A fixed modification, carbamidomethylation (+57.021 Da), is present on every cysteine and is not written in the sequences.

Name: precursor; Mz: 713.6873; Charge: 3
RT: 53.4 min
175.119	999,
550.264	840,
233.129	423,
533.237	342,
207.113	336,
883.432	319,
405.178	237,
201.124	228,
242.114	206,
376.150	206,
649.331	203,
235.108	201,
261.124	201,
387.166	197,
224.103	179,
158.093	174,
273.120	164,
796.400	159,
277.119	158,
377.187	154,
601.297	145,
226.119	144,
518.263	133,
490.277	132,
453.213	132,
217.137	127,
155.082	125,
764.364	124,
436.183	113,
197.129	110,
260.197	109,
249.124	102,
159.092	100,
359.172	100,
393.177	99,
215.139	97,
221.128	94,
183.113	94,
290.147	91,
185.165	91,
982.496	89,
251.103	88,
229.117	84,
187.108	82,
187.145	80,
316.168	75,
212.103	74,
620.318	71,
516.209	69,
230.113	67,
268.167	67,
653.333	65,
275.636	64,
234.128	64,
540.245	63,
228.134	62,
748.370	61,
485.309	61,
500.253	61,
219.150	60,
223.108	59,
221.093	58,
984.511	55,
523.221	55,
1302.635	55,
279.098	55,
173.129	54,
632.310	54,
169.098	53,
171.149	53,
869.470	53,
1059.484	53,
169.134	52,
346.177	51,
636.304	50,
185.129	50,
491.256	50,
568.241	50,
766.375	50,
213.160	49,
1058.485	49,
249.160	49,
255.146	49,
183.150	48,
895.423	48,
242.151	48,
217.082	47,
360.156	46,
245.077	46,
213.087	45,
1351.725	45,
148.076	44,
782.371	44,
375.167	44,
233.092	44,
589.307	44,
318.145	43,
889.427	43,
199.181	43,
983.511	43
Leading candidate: YPGSYLTFEVVSFVPYDR - 99%
Theoretical neutral mass: 2138.0361 Da
Precursor error: +1.9 ppm
Share of listed intensity explained: 70%
Bond coverage: 14 of 17
Source protein: Xaa-Pro aminopeptidase 2 (XPNPEP2, O43895)
Organism: Homo sapiens
Observed mass: 2138.040 Da
Residues the ladder does not order: Y1-P2, L6-T7, F8-E9
What each peak is: 155.08 = int. PG, 158.09 = y1-NH3, 169.10 = int. VS-H2O, 169.13 = int. VP-CO, 175.12 = y1, 187.11 = int. VS, 187.15 = int. LT-CO, 197.13 = int. VP, 201.12 = int. EV-CO, 207.11 = int. SF-CO, 215.14 = int. LT, 221.13 = int. TF-CO, 223.11 = int. SY-CO, 224.10 = int. PGS-H2O, 229.12 = int. EV, 233.09 = int. SY-H2O, 233.13 = a2, 235.11 = int. SF, 242.11 = int. PGS, 249.12 = int. TF, 251.10 = int. SY, 261.12 = b2, 273.12 = y2-NH3, 275.64 = y4²⁺, 277.12 = int. FE, 279.10 = int. YD, 290.15 = y2, 316.17 = y5-H2O²⁺, 318.15 = b3, 376.15 = int. PYD, 387.17 = b4-H2O, 405.18 = b4, 436.18 = y3-NH3, 453.21 = y3, 518.26 = int. PGSYL, 533.24 = y4-NH3, 540.25 = a5, 550.26 = y4, 568.24 = b5, 632.31 = y5-NH3, 649.33 = y5, 764.36 = b7-H2O, 782.37 = b7, 796.40 = y6, 883.43 = y7, 982.50 = y8, 1058.49 = b9, 1059.48 = b9+i

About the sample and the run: The sample material stems from Homo sapiens. Sample conditions: material: urinary exosomes. Digestion was done with trypsin. Dissociation method: HCD.